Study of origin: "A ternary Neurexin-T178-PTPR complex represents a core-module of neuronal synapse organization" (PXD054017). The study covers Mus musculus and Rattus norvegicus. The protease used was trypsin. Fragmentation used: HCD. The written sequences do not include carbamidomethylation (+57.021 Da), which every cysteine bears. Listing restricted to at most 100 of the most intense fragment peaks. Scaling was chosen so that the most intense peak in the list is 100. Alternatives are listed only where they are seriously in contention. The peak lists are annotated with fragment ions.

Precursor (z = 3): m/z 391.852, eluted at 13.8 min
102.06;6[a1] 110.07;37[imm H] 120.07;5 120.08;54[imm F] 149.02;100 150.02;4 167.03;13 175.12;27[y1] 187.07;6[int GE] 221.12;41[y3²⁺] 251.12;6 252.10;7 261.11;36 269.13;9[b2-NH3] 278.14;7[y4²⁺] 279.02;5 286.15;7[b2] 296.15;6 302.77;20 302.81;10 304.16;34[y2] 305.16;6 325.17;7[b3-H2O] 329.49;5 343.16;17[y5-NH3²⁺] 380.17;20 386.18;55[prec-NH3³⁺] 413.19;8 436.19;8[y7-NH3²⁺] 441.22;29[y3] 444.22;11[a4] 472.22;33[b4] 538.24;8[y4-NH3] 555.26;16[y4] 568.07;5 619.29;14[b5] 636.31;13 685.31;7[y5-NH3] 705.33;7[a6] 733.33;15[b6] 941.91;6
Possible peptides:
1. ERGEFNHER (confidence 99%)
Measured neutral mass: 1172.534 Da